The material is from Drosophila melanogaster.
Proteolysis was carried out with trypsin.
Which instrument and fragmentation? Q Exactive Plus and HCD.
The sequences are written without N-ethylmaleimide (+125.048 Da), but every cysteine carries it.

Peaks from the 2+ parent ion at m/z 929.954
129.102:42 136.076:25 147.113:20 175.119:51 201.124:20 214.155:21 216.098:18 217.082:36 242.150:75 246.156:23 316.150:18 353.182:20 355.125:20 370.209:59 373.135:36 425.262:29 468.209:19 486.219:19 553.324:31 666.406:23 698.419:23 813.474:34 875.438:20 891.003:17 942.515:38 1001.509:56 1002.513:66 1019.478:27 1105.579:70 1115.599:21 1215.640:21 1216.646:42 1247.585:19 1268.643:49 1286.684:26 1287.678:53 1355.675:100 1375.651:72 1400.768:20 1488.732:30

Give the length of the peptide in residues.
Number of residues: 15.

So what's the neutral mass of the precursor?
Neutral mass: 1857.893 Da; formula: (m/z − 1.00728) × 2.

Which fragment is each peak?
1355.675,y10
1105.579,y8
175.119,y1
1268.643,y9
942.515,y7
373.135,b4-18
217.082,b2
813.474,y6
553.324,y4
425.262,y3
136.076,imm Y
666.406,y5
486.219,b5-18

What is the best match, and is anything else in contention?
SESSLSYYEFLQHIR [very high, 99%]
Probable co-eluting peptide: LQQIGADIEAWESQAAK/2 at m/z 929.47, with y1 147.113, b2 242.150, b3 370.209, y9 1019.478, y11 1247.585, y13 1375.651, y14 1488.732